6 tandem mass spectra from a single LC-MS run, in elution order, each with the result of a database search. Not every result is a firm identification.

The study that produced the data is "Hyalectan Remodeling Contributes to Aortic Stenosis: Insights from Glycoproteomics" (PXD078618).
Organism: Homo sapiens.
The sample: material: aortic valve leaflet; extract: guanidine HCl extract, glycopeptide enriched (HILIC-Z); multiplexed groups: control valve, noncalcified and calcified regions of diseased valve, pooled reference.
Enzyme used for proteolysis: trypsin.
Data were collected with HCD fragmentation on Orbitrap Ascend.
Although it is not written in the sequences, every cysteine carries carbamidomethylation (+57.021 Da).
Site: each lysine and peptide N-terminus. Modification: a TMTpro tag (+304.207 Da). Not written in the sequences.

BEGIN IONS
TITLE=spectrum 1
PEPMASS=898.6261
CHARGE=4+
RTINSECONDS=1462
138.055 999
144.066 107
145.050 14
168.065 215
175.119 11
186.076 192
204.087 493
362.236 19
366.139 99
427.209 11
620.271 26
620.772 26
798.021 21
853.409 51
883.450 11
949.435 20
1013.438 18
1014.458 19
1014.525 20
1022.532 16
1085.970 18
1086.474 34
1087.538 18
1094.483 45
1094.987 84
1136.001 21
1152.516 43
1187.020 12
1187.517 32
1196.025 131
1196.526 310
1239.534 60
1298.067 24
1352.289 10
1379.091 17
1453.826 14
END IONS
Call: GPNCSEPECPGNCHLR plus an N-glycan near 1404 Da; its composition is open, probability 0.90
What each peak is: 175.119 = y1 | 853.409 = y7 | 427.209 = y7(2+) | 1013.438 = y8 | 1239.534 = y10 | 620.271 = y10(2+) | 362.236 = b1 | 949.435 = b6 | 138.055 = HexNAc fragment oxonium | 144.066 = HexNAc fragment oxonium | 168.065 = HexNAc-2H2O oxonium | 186.076 = HexNAc-H2O oxonium | 204.087 = HexNAc oxonium | 366.139 = HexHexNAc oxonium | 1094.483 = Y0(2+) | 1196.025 = Y1(2+) | 620.772 = y10(2+) isotope | 1094.987 = Y0(2+) isotope | 1196.526 = Y1(2+) isotope

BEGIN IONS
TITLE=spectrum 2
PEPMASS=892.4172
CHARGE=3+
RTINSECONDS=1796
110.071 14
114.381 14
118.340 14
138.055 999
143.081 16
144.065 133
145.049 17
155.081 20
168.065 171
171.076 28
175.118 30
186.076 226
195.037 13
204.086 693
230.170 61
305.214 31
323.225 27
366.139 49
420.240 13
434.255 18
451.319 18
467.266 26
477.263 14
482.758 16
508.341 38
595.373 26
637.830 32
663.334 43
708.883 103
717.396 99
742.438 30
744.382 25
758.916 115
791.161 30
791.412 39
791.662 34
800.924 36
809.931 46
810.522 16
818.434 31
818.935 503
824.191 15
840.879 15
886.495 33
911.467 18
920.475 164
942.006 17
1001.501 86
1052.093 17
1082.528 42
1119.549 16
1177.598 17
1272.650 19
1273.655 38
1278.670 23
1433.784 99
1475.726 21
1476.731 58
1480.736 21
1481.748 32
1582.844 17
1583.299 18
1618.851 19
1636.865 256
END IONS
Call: EN[Glycan:HexNAc3Hex3Fuc1]GSFSGK, probability 0.90
What each peak is: 451.319 = y1 | 508.341 = y2 | 595.373 = y3 | 742.438 = y4 | 886.495 = y6 | 434.255 = b1 | 138.055 = HexNAc fragment oxonium | 144.065 = HexNAc fragment oxonium | 168.065 = HexNAc-2H2O oxonium | 186.076 = HexNAc-H2O oxonium | 204.086 = HexNAc oxonium | 366.139 = HexHexNAc oxonium | 717.396 = Y0(2+) | 818.935 = Y1(2+) | 920.475 = Y2(2+) | 1001.501 = Y3(2+) | 1082.528 = Y4(2+) | 1433.784 = Y0 | 1636.865 = Y1 | 305.214 = whole tag

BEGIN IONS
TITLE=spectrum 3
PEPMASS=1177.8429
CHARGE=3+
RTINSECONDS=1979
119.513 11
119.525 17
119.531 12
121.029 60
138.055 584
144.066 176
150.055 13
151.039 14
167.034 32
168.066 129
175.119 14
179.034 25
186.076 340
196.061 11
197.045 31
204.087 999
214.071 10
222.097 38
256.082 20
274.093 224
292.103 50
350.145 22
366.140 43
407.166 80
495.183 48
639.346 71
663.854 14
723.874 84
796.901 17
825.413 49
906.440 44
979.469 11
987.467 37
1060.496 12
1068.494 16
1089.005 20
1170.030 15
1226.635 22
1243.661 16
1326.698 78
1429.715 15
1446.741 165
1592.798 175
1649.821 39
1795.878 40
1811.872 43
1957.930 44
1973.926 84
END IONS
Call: ANDTSYIR, glycosylated (about 2288 Da of glycan, composition uncertain), probability 0.90
What each peak is: 175.119 = y1 | 639.346 = y5 | 138.055 = HexNAc fragment oxonium | 144.066 = HexNAc fragment oxonium | 168.066 = HexNAc-2H2O oxonium | 186.076 = HexNAc-H2O oxonium | 204.087 = HexNAc oxonium | 274.093 = NeuAc-H2O oxonium | 292.103 = NeuAc oxonium | 366.140 = HexHexNAc oxonium | 723.874 = Y1(2+) | 796.901 = Y1+Fuc(2+) | 825.413 = Y2(2+) | 906.440 = Y3(2+) | 987.467 = Y4(2+) | 1068.494 = Y5(2+) | 1243.661 = Y0 | 1446.741 = Y1 | 1592.798 = Y1+Fuc | 1649.821 = Y2 | 1795.878 = Y2+Fuc | 1811.872 = Y3 | 1973.926 = Y4

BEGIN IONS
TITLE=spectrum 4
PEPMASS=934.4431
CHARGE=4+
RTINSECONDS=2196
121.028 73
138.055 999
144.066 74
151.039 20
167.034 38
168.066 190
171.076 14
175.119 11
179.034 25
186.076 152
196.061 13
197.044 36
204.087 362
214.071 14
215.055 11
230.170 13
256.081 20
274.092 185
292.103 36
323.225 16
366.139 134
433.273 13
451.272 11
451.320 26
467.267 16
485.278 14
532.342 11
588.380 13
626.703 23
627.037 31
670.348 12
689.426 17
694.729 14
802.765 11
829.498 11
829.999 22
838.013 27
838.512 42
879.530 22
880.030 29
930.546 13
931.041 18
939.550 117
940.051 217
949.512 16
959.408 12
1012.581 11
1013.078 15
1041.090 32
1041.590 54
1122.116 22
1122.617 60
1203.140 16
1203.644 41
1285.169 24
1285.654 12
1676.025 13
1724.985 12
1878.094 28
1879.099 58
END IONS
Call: QVIQN[Glycan:HexNAc4Hex5Fuc1NeuAc1]VTHK, probability 0.90
What each peak is: 451.320 = y1 | 588.380 = y2 | 689.426 = y3 | 433.273 = b1 | 532.342 = b2 | 1012.581 = y6-18 | 138.055 = HexNAc fragment oxonium | 144.066 = HexNAc fragment oxonium | 168.066 = HexNAc-2H2O oxonium | 186.076 = HexNAc-H2O oxonium | 204.087 = HexNAc oxonium | 274.092 = NeuAc-H2O oxonium | 292.103 = NeuAc oxonium | 366.139 = HexHexNAc oxonium | 626.703 = Y1(3+) | 838.013 = Y0(2+) | 939.550 = Y1(2+) | 1041.090 = Y2(2+) | 1122.116 = Y3(2+) | 1203.140 = Y4(2+) | 1878.094 = Y1 | 627.037 = Y1(3+) isotope | 838.512 = Y0(2+) isotope | 940.051 = Y1(2+) isotope | 1041.590 = Y2(2+) isotope | 1203.644 = Y4(2+) isotope | 1879.099 = Y1 isotope

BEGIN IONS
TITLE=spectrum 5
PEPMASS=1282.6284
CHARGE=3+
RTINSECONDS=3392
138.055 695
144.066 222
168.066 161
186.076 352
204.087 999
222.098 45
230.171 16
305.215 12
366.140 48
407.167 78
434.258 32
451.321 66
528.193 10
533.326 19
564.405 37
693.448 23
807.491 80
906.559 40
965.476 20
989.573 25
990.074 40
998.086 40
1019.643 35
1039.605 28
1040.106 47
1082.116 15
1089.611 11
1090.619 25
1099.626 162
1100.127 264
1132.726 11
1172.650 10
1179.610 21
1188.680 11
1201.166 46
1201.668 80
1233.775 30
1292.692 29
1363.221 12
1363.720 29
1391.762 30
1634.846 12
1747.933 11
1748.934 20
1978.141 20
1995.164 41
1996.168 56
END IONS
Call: EVN[Glycan:HexNAc6Hex3Fuc1]DTLLVNELK, probability 0.90
What each peak is: 451.321 = y1 | 564.405 = y2 | 693.448 = y3 | 807.491 = y4 | 906.559 = y5 | 1019.643 = y6 | 1132.726 = y7 | 1233.775 = y8 | 434.258 = b1 | 533.326 = b2 | 1089.611 = b7 | 1188.680 = b8 | 138.055 = HexNAc fragment oxonium | 144.066 = HexNAc fragment oxonium | 168.066 = HexNAc-2H2O oxonium | 186.076 = HexNAc-H2O oxonium | 204.087 = HexNAc oxonium | 366.140 = HexHexNAc oxonium | 528.193 = Hex2HexNAc oxonium | 998.086 = Y0(2+) | 1099.626 = Y1(2+) | 1172.650 = Y1+Fuc(2+) | 1201.166 = Y2(2+) | 1363.221 = Y4(2+) | 1995.164 = Y0 | 305.215 = whole tag | 1100.127 = Y1(2+) isotope | 1201.668 = Y2(2+) isotope | 1363.720 = Y4(2+) isotope | 1996.168 = Y0 isotope

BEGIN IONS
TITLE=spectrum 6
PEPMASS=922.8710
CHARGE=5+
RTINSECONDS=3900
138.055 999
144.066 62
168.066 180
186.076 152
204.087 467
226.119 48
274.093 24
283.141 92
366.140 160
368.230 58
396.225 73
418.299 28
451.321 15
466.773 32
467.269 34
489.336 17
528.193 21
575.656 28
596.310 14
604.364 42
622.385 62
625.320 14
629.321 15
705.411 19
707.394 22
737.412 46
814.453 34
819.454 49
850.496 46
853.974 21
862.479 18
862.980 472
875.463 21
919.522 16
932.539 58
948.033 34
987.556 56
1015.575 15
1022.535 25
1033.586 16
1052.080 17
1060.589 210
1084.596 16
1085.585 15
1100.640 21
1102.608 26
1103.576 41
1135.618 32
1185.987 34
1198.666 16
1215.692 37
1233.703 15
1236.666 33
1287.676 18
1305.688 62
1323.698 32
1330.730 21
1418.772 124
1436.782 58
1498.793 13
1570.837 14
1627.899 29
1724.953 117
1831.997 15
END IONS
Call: unknown